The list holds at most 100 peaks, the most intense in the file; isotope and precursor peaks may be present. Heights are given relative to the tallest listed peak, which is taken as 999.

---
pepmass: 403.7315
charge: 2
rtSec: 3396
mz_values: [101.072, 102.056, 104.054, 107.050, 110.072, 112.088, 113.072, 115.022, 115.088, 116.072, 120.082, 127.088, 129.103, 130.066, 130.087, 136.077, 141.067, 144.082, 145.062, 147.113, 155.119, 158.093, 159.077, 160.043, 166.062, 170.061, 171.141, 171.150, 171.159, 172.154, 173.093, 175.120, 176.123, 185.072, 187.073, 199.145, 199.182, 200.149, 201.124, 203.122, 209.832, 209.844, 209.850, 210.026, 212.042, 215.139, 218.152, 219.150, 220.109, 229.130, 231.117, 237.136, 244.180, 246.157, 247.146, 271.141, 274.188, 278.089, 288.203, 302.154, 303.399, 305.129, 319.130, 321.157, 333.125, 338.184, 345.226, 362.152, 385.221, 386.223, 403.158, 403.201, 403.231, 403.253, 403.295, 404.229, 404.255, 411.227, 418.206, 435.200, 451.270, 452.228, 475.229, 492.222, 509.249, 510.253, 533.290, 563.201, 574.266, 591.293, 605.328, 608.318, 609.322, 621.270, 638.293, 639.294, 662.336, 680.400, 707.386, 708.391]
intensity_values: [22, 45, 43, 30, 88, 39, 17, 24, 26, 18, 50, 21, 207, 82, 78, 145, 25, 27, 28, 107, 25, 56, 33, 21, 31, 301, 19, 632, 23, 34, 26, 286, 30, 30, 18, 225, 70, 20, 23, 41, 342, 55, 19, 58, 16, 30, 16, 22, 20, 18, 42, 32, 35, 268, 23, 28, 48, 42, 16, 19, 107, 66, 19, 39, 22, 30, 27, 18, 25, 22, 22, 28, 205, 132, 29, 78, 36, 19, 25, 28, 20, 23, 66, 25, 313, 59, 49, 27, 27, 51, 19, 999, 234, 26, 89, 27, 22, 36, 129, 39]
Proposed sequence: VVVGNYR (prob. 0.99)
Chemical formula: C36H59N11O10 | Monoisotopic mass: 805.4446 Da | Precursor mass error: +4.7 ppm | Observed mass: 805.448 Da
Peak annotations:
608.318,y_5
171.150,a_2
509.249,y_4
175.120,y_1
609.322,y_5 iso1
199.145,b_2
136.077,Imm-Y
707.386,y_6
510.253,y_4 iso1
158.093,y_1-NH3
591.293,y_5-NH3
321.157,y_2-NH3
708.391,y_6 iso1
112.088,Imm-R-NH3
172.154,a_2 iso1
176.123,y_1 iso1
338.184,y_2
271.141,int VGN
435.200,y_3-NH3
492.222,y_4-NH3
452.228,y_3
200.149,b_2 iso1
451.270,b_5-H2O

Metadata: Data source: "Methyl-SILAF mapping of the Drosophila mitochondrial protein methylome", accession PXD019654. organism=Drosophila melanogaster. The digesting enzyme was trypsin. The fragmentation method was HCD.